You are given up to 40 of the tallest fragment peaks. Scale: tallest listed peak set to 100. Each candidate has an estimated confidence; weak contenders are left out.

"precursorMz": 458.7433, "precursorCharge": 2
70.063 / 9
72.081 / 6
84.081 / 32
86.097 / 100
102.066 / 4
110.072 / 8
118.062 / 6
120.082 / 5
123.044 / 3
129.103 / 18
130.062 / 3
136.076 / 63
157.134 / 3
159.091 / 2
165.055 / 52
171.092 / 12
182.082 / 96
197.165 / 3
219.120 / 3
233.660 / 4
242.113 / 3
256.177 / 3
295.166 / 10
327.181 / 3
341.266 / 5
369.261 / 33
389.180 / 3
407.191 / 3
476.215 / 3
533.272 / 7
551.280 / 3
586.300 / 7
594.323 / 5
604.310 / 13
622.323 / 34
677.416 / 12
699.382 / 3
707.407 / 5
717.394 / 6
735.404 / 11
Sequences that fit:
- KSFSTALY (90%)
Calculated mass: 915.4702 Da; Matched intensity: 65%; Protein: Alpha-actinin-4 (ACTN4, O43707); Species: Homo sapiens; Precursor neutral mass: 915.472 Da
Fragment ions:
70.063 / 9 [?]
72.081 / 6 [?]
84.081 / 32 [imm. K-NH3]
86.097 / 100 [imm. L/I]
102.066 / 4 [?]
110.072 / 8 [?]
118.062 / 6 [?]
120.082 / 5 [imm. F]
123.044 / 3 [?]
129.103 / 18 [?]
130.062 / 3 [?]
136.076 / 63 [imm. Y]
157.134 / 3 [?]
159.091 / 2 [?]
165.055 / 52 [?]
171.092 / 12 [?]
182.082 / 96 [y1]
197.165 / 3 [?]
219.120 / 3 [?]
233.660 / 4 [?]
242.113 / 3 [?]
256.177 / 3 [?]
295.166 / 10 [y2]
327.181 / 3 [?]
341.266 / 5 [?]
369.261 / 33 [?]
389.180 / 3 [?]
407.191 / 3 [FSTA internal]
476.215 / 3 [?]
533.272 / 7 [b5-H2O]
551.280 / 3 [b5]
586.300 / 7 [?]
594.323 / 5 [a6]
604.310 / 13 [b6-H2O]
622.323 / 34 [b6]
677.416 / 12 [?]
699.382 / 3 [?]
707.407 / 5 [a7]
717.394 / 6 [b7-H2O]
735.404 / 11 [b7]

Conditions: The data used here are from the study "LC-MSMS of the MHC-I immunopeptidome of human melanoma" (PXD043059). The sample comes from Homo sapiens. Recorded for this sample: extract: MHC class I immunoprecipitated peptides. The peptides went into the measurement without being digested by a protease. Instrument | orbitrap.